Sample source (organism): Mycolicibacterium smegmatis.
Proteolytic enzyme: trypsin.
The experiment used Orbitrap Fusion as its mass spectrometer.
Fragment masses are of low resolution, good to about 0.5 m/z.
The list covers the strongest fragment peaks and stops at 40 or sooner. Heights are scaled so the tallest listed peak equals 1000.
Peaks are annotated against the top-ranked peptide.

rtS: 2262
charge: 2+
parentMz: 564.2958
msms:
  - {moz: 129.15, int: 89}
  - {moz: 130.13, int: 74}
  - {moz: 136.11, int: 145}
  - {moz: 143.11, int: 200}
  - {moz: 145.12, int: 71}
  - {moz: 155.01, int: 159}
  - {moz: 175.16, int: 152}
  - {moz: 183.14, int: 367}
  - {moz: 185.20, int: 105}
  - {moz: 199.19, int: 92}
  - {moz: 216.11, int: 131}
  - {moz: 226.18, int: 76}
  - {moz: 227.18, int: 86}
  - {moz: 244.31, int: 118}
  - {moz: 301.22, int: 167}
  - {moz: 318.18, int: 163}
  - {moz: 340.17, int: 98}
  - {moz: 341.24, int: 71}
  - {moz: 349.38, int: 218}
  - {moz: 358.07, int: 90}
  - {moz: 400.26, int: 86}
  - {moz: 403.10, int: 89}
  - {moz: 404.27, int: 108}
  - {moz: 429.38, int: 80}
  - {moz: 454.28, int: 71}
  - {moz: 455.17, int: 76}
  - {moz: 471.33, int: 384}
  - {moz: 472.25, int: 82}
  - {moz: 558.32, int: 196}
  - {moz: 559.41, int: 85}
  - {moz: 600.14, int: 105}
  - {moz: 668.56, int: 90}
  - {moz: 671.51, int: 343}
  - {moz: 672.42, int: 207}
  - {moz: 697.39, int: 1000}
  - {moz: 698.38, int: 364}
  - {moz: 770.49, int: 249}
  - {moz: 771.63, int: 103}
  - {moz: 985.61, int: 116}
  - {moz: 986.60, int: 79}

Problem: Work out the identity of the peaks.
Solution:
mz,ion
175.16,y1
471.33,y4
697.39,y6
349.38,y6(2+)
318.18,b3
340.17,y6-H2O(2+)
472.25,y4 iso1
698.38,y6 iso1

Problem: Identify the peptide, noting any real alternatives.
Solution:
- YGPLPEPAQR, probability 99%

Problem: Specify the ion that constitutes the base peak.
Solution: The ion observed at m/z 697.39 is y6. It represents the last 6 residues (PEPAQR), charge 1+.

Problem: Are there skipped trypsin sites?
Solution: No site was missed.

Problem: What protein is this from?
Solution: Transcription-repair-coupling factor (mfd, A0R3C5), residues 1094 to 1103.

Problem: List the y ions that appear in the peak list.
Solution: y1, y4 and y6.